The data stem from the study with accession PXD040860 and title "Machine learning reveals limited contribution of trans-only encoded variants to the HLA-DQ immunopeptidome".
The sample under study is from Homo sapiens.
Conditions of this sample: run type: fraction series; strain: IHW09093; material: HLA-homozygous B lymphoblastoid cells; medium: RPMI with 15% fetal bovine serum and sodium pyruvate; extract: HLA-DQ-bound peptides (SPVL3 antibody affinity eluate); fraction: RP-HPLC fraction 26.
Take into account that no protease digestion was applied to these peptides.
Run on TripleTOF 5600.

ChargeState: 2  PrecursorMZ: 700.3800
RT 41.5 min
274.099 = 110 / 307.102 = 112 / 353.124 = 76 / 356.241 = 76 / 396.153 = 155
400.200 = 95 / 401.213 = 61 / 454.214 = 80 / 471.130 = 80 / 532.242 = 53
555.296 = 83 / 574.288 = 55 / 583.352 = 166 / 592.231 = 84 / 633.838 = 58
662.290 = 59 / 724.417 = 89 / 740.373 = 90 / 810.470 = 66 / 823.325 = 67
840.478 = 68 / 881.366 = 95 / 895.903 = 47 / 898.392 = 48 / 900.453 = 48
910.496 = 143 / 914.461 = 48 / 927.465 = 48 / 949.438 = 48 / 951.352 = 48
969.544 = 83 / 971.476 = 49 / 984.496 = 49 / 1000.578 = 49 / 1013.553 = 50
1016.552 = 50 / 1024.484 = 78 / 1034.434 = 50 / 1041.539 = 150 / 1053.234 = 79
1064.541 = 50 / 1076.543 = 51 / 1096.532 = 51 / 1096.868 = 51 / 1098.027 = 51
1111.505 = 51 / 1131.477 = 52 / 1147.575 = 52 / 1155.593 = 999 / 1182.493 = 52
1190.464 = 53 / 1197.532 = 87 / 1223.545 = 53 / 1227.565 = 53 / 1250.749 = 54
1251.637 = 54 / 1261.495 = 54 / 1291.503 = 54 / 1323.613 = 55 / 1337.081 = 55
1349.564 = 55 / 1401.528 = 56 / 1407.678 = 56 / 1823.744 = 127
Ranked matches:
- IPIGTEIEGMNIL	fairly confident, 90%
Mods: none
Calculated mass: 1398.7429 Da
Matched intensity: 27%
Bond coverage: 4 of 12
Protein: Neutral amino acid transporter A (SLC1A4, P43007)
Position in protein: 212-224
Measured neutral mass: 1398.745 Da
Labelled peaks:
y8-H2O: 900.453
b9: 910.496
b10: 1041.539
y10: 1076.543
b11: 1155.593
b12-NH3: 1251.637